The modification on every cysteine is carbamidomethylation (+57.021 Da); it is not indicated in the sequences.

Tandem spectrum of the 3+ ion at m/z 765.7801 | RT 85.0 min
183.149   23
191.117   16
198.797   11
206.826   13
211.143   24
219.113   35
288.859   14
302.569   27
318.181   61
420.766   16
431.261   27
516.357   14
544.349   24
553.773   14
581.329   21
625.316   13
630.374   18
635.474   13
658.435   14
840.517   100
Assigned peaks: 630.374 (y6+); 840.517 (y8+); 420.766 (y8++); 219.113 (b2+); 318.181 (b3+); 431.261 (b4+); 544.349 (b5+); 191.117 (a2+); 516.357 (a5+); 183.149 (int. PI-CO); 211.143 (int. PI); 581.329 (int. PIAAEV)
Proposed peptide: AFVLIISNPVNSTVPIAAEVLK (90%)
Modified residues: none
Monoisotopic mass: 2294.3250 Da
Mass error: -2.8 ppm
Share of listed intensity explained: 76%
Backbone bonds with an ion: 6 of 21
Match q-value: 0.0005
Source protein: malate dehydrogenase (ASPBRDRAFT_67945, A0A1L9UC22)
Position in protein: 113-134
Species: Aspergillus brasiliensis
Precursor neutral mass: 2294.318 Da
Residues whose order the peaks leave open: A1-F2, I6-V14, P15-I16, A17-K22

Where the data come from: Species of origin: Aspergillus brasiliensis CBS 101740. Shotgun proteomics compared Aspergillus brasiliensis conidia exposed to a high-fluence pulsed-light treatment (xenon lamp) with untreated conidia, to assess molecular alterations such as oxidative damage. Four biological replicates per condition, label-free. Protease for the digest: trypsin. The mass spectrometer used for acquisition was Q Exactive HF.